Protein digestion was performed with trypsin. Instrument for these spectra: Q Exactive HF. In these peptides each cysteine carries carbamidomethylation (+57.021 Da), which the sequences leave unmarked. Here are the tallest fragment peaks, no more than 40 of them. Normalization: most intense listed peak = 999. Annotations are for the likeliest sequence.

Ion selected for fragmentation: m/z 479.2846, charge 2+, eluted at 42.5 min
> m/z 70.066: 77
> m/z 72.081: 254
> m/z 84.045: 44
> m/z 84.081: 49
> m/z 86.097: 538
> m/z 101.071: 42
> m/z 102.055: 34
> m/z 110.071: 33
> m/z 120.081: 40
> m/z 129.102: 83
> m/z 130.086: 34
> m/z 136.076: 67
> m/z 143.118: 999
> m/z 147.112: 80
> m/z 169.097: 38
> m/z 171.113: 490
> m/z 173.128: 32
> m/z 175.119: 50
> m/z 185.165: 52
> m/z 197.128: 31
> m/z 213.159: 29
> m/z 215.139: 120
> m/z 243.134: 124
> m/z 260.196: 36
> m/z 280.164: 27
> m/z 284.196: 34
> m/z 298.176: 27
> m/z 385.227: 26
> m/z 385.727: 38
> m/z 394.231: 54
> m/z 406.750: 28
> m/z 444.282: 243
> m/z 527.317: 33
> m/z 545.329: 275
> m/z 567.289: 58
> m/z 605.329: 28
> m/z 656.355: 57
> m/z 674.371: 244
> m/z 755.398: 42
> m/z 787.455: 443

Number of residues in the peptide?
The peptide has 9 residues.

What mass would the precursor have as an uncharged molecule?
The neutral mass is 956.555 Da, from (m/z − 1.00728) × 2.

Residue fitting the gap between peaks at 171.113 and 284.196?
The spacing of 113.083 matches leucine or isoleucine (L/I), whose residue mass is 113.084.

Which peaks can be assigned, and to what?
70.07 → imm(P)
72.08 → imm(V)
84.05 → imm(E-18)
84.08 → imm(K-17)
86.10 → imm(L/I)
102.06 → imm(E)
129.10 → y1-18
130.09 → y1-17
143.12 → a2
147.11 → y1
171.11 → b2
185.17 → internal VL-28
213.16 → internal VL
215.14 → internal LE-28
243.13 → internal LE
260.20 → y2
280.16 → internal PSI-18
284.20 → b3
298.18 → internal PSI
385.23 → y7-18^2
394.23 → y7^2
444.28 → y4
527.32 → y5-18
545.33 → y5
656.36 → y6-18
674.37 → y6
787.46 → y7

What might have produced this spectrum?
AVLETPSIK (99%)

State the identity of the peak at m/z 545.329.
The identity of the m/z 545.329 peak is y5: the last 5 residues (TPSIK), charge 1+.

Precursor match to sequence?
Against the calculated m/z of 479.2844, the error is +0.4 ppm.

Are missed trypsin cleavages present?
Count: 0.